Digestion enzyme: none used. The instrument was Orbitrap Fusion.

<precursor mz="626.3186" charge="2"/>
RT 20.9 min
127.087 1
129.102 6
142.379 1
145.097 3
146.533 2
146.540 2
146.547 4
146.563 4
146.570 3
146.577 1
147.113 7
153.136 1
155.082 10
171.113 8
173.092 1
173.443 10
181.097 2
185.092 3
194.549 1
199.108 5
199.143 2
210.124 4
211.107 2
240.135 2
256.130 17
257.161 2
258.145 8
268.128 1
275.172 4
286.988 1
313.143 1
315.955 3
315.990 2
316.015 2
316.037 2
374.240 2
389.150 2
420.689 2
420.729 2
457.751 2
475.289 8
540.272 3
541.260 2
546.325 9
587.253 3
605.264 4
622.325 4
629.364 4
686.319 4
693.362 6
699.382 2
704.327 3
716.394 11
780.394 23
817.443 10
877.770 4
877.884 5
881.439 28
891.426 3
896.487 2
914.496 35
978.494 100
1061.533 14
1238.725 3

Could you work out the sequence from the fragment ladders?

The precursor ion at m/z 626.3186 carries charge 2+, so its neutral mass is 1250.623 Da.

y series (read from the C-terminus; start 19.018, water plus a proton):
y1 147.113: +128.095 = K
y2 275.172: +128.059 = Q
y3 374.240: +99.068 = V
y4 475.289: +101.049 = T
y5 546.325: +71.036 = A
y6 693.362: +147.037 = M(+15.99)
y7 780.394: +87.032 = S
y8 881.439: +101.045 = T
y9 978.494: +97.055 = P
MH+ minus the last y ion: 273.14 = an unresolved gap

These steps get as far as [273.14]PTSM(ox)ATVQK, leaving the gaps open.

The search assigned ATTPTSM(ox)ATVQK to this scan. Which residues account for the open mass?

273.14: ATT, 273.132 by calculation
Its calculated mass is 1250.618 Da, and the precursor gives 1250.623.

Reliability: 99%
Peaks accounted for:
129.102,y1-H2O
145.097,a2
147.113,y1
155.082,b2-H2O
171.113,internal-TP-CO
173.092,b2
181.097,internal-TP-H2O
199.108,internal-TP
256.130,b3-H2O
257.161,y2-H2O
258.145,y2-NH3
275.172,y2
374.240,y3
475.289,y4
540.272,y10++
541.260,b6-H2O
546.325,y5
605.264,internal-PTSM(ox)AT
629.364,y6-CH4SO
693.362,y6
716.394,y7-CH4SO
780.394,y7
817.443,y8-CH4SO
881.439,y8
914.496,y9-CH4SO
978.494,y9
1061.533,y10-H2O